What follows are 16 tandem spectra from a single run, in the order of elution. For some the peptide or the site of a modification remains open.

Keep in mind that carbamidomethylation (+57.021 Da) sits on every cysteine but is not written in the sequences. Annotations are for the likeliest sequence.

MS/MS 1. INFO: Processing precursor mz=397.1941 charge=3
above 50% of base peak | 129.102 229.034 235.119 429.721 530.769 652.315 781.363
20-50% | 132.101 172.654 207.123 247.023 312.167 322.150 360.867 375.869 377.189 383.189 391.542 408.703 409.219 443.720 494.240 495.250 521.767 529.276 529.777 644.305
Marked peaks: 312.167 is y3, 409.219 is y4, 495.250 is y9²⁺, 530.769 is y10²⁺, 644.305 is b6, 781.363 is b7, 521.767 is y10-H2O²⁺, 322.150 is internal-SHP
Best match: [Acetyl]-SAARESHPHGV (prob. 0.95)

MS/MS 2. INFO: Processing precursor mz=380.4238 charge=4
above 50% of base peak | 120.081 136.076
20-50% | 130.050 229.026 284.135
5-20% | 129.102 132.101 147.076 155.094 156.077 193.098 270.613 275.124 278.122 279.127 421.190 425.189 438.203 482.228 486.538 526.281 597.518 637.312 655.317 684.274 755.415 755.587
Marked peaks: nothing assigned
Best match: unassigned

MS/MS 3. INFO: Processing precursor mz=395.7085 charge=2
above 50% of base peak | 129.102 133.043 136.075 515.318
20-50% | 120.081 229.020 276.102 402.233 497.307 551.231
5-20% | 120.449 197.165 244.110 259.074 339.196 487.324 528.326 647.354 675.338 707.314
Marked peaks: 276.102 is y2, 402.233 is b4, 515.318 is b5, 675.338 is b6, 497.307 is b5-H2O, 487.324 is a5, 647.354 is a6, 133.043 is imm(C(cam))
Best match: KSSVLCP (prob. 0.85) / none of these (prob. 0.15)

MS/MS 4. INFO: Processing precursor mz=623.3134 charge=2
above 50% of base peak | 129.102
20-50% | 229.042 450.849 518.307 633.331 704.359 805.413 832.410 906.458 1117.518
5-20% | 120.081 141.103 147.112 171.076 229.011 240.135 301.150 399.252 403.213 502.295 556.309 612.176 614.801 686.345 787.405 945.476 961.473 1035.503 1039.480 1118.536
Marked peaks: 147.112 is y1, 832.410 is y7, 945.476 is y8, 1117.518 is y10, 301.150 is b3, 129.102 is y1-H2O, 614.801 is precursor-NH3²⁺
Best match: KGDLQWNAGEK (prob. 0.90)
Looks chimeric with: KLGQEFEETTADNRKT [z=3] - 518.307 is y4, 556.309 is b5, 633.331 is y5, 805.413 is y7, 906.458 is y8, 1035.503 is y9

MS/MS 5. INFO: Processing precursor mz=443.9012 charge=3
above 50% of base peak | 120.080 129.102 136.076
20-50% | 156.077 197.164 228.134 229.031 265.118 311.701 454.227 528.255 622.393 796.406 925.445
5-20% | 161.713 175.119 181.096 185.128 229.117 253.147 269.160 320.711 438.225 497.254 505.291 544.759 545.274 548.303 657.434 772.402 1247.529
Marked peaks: 156.077 is y1, 269.160 is y2, 505.291 is y4, 253.147 is y4²⁺, 796.406 is y7, 925.445 is y8, 544.759 is y9²⁺, 454.227 is y8-H2O²⁺, 438.225 is precursor-NH3³⁺, 136.076 is imm(Y)
Best match: KIYEGAYHVLH (prob. 0.99)

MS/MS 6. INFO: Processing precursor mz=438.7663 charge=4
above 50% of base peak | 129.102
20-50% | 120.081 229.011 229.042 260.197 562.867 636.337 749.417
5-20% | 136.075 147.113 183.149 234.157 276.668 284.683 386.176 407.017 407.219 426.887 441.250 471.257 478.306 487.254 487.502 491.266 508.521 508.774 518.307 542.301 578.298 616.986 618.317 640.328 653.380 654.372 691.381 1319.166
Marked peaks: nothing assigned
Best match: no reliable match

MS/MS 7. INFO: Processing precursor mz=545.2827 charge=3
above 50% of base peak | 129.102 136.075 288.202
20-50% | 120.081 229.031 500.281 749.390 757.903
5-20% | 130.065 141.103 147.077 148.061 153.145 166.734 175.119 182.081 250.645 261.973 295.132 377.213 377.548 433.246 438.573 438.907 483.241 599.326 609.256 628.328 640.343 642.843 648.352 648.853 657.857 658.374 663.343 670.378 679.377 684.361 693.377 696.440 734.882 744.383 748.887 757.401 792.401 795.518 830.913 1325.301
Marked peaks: nothing assigned
Best match: unidentified

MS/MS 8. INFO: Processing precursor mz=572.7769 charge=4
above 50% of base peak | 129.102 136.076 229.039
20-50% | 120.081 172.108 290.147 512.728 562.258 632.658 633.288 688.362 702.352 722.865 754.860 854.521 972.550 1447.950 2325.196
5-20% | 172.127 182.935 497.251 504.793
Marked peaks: 290.147 is y2, 562.258 is y5, 633.288 is y6, 754.860 is b12²⁺, 120.081 is imm(F), 136.076 is imm(Y)
Best match: KM[Oxidation]KGDYHRYLAEFATGNDR (prob. 0.60) / none of these (prob. 0.40)

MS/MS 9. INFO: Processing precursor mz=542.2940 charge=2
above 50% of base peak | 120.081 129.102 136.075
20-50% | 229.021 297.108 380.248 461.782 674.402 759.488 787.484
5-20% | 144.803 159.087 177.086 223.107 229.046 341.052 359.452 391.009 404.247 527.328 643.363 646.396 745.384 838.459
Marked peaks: 297.108 is y2, 527.328 is b4, 674.402 is b5, 787.484 is b6, 759.488 is a6, 120.081 is imm(F), 136.075 is imm(Y)
Best match: KRLEFLYD (prob. 0.85) / none of these (prob. 0.15)

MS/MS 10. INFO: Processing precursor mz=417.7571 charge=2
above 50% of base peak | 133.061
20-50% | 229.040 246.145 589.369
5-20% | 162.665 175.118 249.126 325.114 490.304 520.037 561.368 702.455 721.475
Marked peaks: 133.061 is y1, 246.145 is y2, 249.126 is b2, 490.304 is b4, 589.369 is b5, 702.455 is b6
Best match: TFLKVLN (prob. 0.55) / KTFIVLN (prob. 0.15) / none of these (prob. 0.30)
The fragments do not clearly separate these candidates.

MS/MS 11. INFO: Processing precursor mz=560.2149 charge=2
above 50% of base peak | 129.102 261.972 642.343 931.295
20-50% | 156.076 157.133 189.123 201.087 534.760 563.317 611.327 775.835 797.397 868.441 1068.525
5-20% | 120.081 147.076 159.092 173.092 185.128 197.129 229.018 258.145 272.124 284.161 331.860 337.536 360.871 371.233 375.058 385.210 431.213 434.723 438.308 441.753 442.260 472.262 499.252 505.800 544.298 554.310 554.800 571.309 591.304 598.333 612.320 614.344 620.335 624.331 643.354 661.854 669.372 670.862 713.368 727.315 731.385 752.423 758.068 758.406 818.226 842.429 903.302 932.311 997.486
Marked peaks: nothing assigned
Best match: unidentified

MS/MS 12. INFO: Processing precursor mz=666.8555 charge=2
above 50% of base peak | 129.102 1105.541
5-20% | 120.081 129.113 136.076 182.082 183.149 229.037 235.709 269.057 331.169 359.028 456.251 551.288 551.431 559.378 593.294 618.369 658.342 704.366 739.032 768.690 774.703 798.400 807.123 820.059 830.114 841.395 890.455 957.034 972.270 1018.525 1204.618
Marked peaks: 704.366 is y5, 890.455 is y6, 1018.525 is y7, 1105.541 is y8, 1204.618 is y9, 798.400 is b6-NH3, 658.342 is precursor-NH3²⁺, 129.113 is imm(R)
Best match: KVSQWWERLT (prob. 0.99)

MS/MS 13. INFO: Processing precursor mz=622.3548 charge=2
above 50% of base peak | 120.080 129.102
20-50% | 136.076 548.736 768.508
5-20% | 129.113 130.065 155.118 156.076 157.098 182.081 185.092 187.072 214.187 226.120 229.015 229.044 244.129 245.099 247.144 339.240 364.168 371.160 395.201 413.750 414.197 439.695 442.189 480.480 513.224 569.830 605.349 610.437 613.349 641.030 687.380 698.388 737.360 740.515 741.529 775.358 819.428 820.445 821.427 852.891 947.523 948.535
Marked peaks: nothing assigned
Best match: unidentified

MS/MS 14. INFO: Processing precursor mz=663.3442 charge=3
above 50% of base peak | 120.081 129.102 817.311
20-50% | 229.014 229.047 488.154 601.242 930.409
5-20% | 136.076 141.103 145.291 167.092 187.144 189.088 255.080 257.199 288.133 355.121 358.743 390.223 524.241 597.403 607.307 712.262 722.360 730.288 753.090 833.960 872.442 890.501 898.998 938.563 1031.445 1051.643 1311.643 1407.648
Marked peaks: 872.442 is y7, 607.307 is y10²⁺, 257.199 is b2, 129.102 is b2²⁺
Best match: KKM[Oxidation]LEEEVLNLKTHME (prob. 0.50) / KKMLEEEVLNLKTHM[Oxidation]E (prob. 0.10) / none of these (prob. 0.40)
Too few site-determining ions to place the modification firmly.

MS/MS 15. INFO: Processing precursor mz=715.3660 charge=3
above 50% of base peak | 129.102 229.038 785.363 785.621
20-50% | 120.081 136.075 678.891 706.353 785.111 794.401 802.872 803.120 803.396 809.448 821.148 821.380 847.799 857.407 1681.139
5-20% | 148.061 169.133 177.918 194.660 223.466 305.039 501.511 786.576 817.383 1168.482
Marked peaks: nothing assigned
Best match: none found

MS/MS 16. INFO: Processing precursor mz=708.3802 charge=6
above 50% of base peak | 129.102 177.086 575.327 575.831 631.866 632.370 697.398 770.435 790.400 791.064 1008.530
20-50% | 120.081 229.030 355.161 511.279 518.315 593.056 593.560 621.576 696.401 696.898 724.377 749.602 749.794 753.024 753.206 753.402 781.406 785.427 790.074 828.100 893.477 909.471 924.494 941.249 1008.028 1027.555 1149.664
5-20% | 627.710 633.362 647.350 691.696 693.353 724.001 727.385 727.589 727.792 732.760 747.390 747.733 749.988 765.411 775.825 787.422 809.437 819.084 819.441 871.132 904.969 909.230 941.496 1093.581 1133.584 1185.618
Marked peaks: nothing assigned
Best match: unidentified

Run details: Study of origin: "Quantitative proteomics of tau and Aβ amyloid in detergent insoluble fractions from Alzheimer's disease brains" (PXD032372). The biological material was derived from Homo sapiens. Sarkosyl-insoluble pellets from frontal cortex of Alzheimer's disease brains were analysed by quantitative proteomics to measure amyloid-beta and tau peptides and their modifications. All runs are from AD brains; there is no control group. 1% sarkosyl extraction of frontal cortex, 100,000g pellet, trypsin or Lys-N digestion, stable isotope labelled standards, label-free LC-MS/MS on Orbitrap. The proteins underwent Lys-N digestion. Instrument: Orbitrap Eclipse, HCD.